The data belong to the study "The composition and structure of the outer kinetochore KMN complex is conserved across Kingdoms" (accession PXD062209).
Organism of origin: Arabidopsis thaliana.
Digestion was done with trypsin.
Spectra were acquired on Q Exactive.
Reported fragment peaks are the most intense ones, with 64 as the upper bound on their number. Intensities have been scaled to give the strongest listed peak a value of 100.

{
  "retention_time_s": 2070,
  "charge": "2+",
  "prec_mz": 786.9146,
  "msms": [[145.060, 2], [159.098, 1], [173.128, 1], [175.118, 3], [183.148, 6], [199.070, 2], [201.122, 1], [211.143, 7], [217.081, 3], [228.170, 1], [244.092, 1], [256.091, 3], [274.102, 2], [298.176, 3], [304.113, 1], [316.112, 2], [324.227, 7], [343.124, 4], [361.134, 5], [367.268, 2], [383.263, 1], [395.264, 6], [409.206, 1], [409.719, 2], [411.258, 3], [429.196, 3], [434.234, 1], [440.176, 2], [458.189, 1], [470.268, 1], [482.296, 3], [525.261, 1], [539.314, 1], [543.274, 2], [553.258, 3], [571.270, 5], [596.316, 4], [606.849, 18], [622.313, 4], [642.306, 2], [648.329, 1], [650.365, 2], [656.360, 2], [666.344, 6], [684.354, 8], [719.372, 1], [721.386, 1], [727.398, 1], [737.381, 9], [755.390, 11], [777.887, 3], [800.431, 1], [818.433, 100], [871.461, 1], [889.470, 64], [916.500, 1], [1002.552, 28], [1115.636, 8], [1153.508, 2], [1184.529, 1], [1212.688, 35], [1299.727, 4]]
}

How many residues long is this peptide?
16 amino acid residues.

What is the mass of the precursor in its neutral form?
Take the m/z, subtract 1.00728, multiply what remains by 2, and you get 1571.815 Da.

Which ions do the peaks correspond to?
b2 145.060, y1 175.118, PL-CO internal 183.148, SE-H2O internal 199.070, PL internal 211.143, SE internal 217.081, b3-H2O 256.091, b3 274.102, SPL internal 298.176, SES internal 304.113, PLL internal 324.227, b4-H2O 343.124, b4 361.134, PLLA internal 395.264, y8++ 409.719, SPLL internal 411.258, y4 434.234, b5-H2O 440.176, b5 458.189, a6 543.274, b6-H2O 553.258, b6 571.270, y12++ 606.849, y6 622.313, y13++ 650.365, a7 656.360, b7-H2O 666.344, b7 684.354, y7 721.386, a8 727.398, b8-H2O 737.381, b8 755.390, y8 818.433, y9-H2O 871.461, y9 889.470, y10 1002.552, y11 1115.636, y12 1212.688, y13 1299.727

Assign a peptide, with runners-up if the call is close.
GSESPLLAPVSTSATR (almost certain)

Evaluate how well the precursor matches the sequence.
m/z calculated: 786.9150. Resulting error: -0.5 ppm.

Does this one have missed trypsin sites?
No site was missed.

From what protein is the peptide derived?
Kinetochore protein SPC25 homolog (SPC25, Q93VK9), residues 291 to 306 (not unique: other genes encoding it, 3).

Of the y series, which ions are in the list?
y1, y4, y6, y7, y8, y9, y10, y11, y12 and y13.